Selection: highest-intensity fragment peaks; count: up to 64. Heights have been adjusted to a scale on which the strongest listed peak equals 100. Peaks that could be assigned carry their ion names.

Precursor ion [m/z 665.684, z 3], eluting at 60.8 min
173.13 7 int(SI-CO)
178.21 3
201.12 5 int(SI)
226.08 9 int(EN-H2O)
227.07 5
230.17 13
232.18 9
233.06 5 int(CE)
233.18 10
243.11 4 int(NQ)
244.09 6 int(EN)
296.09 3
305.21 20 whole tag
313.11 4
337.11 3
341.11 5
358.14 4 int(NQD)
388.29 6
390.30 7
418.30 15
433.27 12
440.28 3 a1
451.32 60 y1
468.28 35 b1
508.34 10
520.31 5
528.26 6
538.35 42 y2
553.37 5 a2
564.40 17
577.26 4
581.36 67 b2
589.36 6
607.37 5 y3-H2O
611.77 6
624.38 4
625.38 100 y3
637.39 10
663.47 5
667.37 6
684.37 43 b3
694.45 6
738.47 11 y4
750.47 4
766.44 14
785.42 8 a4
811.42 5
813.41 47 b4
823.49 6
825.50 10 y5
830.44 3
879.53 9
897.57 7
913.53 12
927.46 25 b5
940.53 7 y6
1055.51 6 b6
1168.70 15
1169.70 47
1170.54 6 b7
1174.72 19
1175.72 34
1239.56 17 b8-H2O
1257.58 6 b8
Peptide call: (+304.21)-YICENQDSISSK(+304.21) (prob. 99%)
Molecular formula: C73[13C]14H141N17[15N]4O29S
Calculated mass: 1994.0276 Da
Matched intensity: 61%
Species: Homo sapiens

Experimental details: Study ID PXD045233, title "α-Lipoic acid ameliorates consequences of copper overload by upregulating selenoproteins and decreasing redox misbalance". Material from Mus musculus was analysed. The study tests whether alpha-lipoic acid (LA) mitigates copper overload in mouse 3T3-L1 preadipocytes lacking the copper transporter Atp7a, comparing it with the copper chelator bathocuproinedisulfonate (BCS). Wild type and Atp7a knockout cells were treated with or without LA or BCS for 10 days, and their proteomes were compared by TMT-labelled and DIA proteomics. Cells lysed in RIPA buffer; proteins reduced, alkylated, TCA/acetone precipitated and digested; TMTpro labelling without fractionation; Orbitrap Fusion Lumos / Exploris 480 LC-MS/MS. Sample conditions: strain: 3T3-L1; material: preadipocytes; method: TMTpro labelling, no fractionation. The sample was digested using trypsin. Fragmentation = HCD.